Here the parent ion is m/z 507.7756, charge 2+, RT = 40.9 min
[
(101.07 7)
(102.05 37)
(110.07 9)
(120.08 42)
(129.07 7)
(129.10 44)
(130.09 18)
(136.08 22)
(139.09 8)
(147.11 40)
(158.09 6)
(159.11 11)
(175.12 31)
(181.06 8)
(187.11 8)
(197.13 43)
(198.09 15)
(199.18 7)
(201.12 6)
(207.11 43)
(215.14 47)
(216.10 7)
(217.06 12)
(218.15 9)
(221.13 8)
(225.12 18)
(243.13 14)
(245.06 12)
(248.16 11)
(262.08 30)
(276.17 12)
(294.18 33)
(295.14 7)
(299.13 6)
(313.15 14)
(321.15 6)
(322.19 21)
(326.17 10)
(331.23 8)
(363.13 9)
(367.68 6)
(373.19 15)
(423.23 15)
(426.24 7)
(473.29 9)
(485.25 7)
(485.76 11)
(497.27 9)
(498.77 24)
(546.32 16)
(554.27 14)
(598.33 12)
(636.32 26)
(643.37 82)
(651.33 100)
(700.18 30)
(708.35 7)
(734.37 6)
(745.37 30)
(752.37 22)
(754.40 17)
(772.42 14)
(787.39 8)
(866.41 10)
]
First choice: ELEPSQLAK
Confidence: very high, 99%
Modifications: none
Formula: C44H75N11O16
Bonds covered: 6 of 8
Protein match: DUF2750 domain-containing protein (VC_1247, Q9KSK9)
Residues: 120-128
Precursor neutral mass: 1013.537 Da
Assignments: {"imm. Q": 101.07, "a1": 102.05, "y1-H2O": 129.10, "y1-NH3": 130.09, "y1": 147.11, "y2-NH3": 201.12, "a2": 215.14, "y2": 218.15, "b2-H2O": 225.12, "b2": 243.13, "int PSQ-H2O": 295.14, "int PSQ": 313.15, "y6^2": 322.19, "y3": 331.23, "int PSQL": 426.24, "int PSQLA": 497.27, "p-H2O^2": 498.77, "y5": 546.32, "y6": 643.37, "y7-H2O": 754.40, "y7": 772.42}

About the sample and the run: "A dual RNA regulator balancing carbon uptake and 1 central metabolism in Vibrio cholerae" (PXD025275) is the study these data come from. The analysed material came from Vibrio cholerae O1 biovar El Tor str. N16961. Sample details: material: cell lysate immunoprecipitate; genotype: wild type with SPA-tagged vcdP over-expression plasmid; treatment: anti-FLAG pull-down; medium: LB; time: mid-log phase. Enzyme used for proteolysis: trypsin. Tandem mass spectra were obtained on Q Exactive Plus by means of HCD fragmentation.